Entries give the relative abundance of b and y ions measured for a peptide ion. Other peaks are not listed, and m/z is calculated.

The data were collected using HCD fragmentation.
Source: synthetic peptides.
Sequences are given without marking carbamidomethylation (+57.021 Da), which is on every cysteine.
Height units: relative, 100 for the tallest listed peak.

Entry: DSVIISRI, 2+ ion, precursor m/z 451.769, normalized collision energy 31
132.1019/1 (y1)
203.0663/17 (b2)
288.2030/2 (y2)
301.2052/1 (y5++)
302.1347/12 (b3)
375.2350/36 (y3)
415.2187/3 (b4)
488.3191/100 (y4)
601.4032/97 (y5)
700.4716/18 (y6)
771.4359/1 (b7)

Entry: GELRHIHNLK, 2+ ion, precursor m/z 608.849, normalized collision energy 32
147.1128/21 (y1)
187.0713/6 (b2)
260.1969/10 (y2)
374.2398/24 (y3)
422.2328/19 (b7++)
456.2565/8 (b4)
479.2543/100 (b8++)
511.2987/20 (y4)
515.8171/28 (y8++)
535.7963/31 (b9++)
593.3154/6 (b5)
706.3995/25 (b6)
761.4417/6 (y6)
843.4584/24 (b7)
957.5013/6 (b8)

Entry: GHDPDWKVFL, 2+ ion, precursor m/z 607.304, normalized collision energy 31
195.0876/100 (b2)
279.1703/27 (y2)
310.1146/73 (b3)
468.2221/13 (b8++)
522.1943/19 (b5)
708.2736/31 (b6)
836.3686/10 (b7)
904.4927/20 (y7)
1019.5197/9 (y8)

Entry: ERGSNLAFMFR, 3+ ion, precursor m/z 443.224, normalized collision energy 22
175.1190/2 (y1)
227.1176/1 (y3++)
272.6273/2 (b5++)
286.1510/1 (b2)
300.6518/14 (y4++)
322.1874/11 (y2)
329.1694/16 (b6++)
336.1703/3 (y5++)
364.6879/6 (b7++)
392.7124/1 (y6++)
430.2045/1 (b4)
438.2221/1 (b8++)
453.2278/29 (y3)
544.2474/34 (b5)
600.2963/100 (y4)
657.3315/46 (b6)
671.3334/27 (y5)
728.3686/17 (b7)
784.4174/1 (y6)
875.4370/2 (b8)
1006.4775/1 (b9)

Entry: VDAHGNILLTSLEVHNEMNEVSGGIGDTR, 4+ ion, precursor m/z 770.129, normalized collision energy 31
175.1190/5 (y1)
276.1666/53 (y2)
448.2150/23 (y4)
561.2991/6 (y5)
561.3011/6 (b11++)
594.2631/8 (b6)
617.8431/4 (b12++)
618.3206/16 (y6)
675.3420/39 (y7)
707.3471/22 (b7)
739.6917/5 (b20+++)
762.3741/100 (y8)
800.4281/4 (b15++)
820.4312/14 (b8)
861.4424/17 (y9)
921.9709/27 (b17++)
933.5153/10 (b9)
987.4911/14 (b18++)
993.4806/7 (y28+++)
1034.5629/5 (b10)
1044.5126/17 (b19++)
1109.0338/30 (b20++)
1363.7216/6 (b13)